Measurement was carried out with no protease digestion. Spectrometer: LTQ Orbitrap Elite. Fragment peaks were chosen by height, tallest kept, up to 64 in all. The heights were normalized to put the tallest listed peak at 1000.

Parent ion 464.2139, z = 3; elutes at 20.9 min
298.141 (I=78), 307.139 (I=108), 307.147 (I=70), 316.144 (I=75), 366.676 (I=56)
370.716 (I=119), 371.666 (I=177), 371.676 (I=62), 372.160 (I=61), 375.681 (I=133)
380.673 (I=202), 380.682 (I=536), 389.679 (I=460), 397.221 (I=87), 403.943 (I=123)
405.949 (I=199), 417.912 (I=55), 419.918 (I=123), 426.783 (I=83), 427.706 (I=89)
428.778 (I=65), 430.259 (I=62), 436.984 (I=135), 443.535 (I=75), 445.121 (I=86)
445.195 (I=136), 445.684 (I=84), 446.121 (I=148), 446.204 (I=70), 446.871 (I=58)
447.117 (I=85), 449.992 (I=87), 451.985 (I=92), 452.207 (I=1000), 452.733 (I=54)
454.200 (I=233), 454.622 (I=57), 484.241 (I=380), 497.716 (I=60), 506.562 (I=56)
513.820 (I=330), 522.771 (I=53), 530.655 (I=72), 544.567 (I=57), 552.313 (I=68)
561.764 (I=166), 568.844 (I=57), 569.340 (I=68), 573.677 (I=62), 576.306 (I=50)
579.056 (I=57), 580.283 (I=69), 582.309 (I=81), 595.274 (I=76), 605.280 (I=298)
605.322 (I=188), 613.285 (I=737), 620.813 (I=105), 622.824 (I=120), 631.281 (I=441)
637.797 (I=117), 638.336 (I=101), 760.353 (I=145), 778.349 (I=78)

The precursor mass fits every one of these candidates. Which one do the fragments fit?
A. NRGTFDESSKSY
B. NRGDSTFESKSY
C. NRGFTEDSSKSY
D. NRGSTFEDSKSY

Answer: B
Matched ions (b and y): 5 for A, 13 for B, 5 for C and 5 for D.

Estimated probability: 99%
Ion assignments: [(298.14, "y5-H2O(2+)"), (307.14, "b6-H2O(2+)"), (307.15, "y5(2+)"), (316.14, "b6(2+)"), (371.68, "y6-H2O(2+)"), (380.67, "b7-H2O(2+)"), (380.68, "y6(2+)"), (389.68, "b7(2+)"), (445.20, "b8-H2O(2+)"), (445.68, "b8-NH3(2+)"), (454.20, "b8(2+)"), (484.24, "y4"), (497.72, "b9(2+)"), (561.76, "b10(2+)"), (595.27, "y5-H2O"), (605.28, "b11(2+)"), (613.29, "y5"), (631.28, "b6"), (760.35, "y6"), (778.35, "b7")]